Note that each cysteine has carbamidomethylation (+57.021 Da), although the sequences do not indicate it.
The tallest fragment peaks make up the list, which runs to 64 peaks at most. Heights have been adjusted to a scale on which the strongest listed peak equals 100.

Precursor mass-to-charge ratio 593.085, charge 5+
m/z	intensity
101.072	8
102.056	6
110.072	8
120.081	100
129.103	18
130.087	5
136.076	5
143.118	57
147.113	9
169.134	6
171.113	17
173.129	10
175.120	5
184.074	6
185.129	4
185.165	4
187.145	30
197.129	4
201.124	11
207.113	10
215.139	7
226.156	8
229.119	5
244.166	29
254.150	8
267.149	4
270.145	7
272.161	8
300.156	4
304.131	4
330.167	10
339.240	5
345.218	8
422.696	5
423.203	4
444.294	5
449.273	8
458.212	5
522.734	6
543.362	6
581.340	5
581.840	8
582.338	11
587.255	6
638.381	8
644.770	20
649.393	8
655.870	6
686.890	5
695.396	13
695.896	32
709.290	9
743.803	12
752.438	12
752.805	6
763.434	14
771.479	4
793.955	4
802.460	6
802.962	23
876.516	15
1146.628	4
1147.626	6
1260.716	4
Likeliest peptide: GAANHAANHAEEDESFFSSILNSLSSKK
Estimated probability: 99%
Modifications: none
Intensity explained: 42%
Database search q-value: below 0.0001
Measured neutral mass: 2960.389 Da
Peak annotations: 120.081 is imm(F) | 644.770 is b13^2 | 129.103 is y1-H2O | 876.516 is y8 | 763.434 is y7 | 743.803 is b15-H2O^2 | 582.338 is y11^2 | 709.290 is b14^2 | 147.113 is y1 | 345.218 is y3-NH3 | 110.072 is imm(H) | 449.273 is y4 | 649.393 is y6 | 101.072 is a2 | 587.255 is b12^2 | 522.734 is b11^2 | 752.805 is b15^2 | 102.056 is imm(E) | 655.870 is y12^2 | 458.212 is b10^2 | 422.696 is b9^2 | 130.087 is y1-NH3 | 1146.628 is y11-NH3

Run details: Source species: Neurospora crassa. Experimental condition: strain: FGSC 2489; genotype: wild type; medium: Vogel's salts, pre-grown on 2% sucrose; treatment: cellobiose; dose: 0.5%; time: 2 minute. The protein sample was treated with trypsin for digestion. Spectra from Q Exactive.